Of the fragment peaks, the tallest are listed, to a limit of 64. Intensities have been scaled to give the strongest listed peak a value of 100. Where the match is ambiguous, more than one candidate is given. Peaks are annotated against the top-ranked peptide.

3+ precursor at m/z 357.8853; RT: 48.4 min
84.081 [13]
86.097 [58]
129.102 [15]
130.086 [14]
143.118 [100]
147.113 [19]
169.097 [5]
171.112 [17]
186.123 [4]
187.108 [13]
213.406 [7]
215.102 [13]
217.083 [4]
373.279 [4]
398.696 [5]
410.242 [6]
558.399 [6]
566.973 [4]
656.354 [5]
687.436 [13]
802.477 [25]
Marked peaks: 147.113 -> y1 +K | 373.279 -> y3 +LI | 558.399 -> y5 +GK | 687.436 -> y6 +E | 802.477 -> y7 +D | 171.112 -> b2 +GL | 129.102 -> y1-H2O | 130.086 -> y1-NH3 | 143.118 -> a2 | 186.123 -> internal GK | 187.108 -> internal VD-CO | 215.102 -> internal VD | 84.081 -> immonium K-NH3 | 86.097 -> immonium L/I
Match: GLVDEGKLIK
Confidence: high
Molecular formula: C48H86N12O15; Cleavages seen: 6 of 9; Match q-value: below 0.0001; Order not shown by the fragments: G1-L2, G6-K7

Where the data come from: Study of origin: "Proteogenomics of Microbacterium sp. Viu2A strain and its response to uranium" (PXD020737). Origin (species): Microbacterium sp. Recorded for this sample: strain: Viu2A. Enzyme used for proteolysis: trypsin. Mass spectrometer: Q Exactive HF.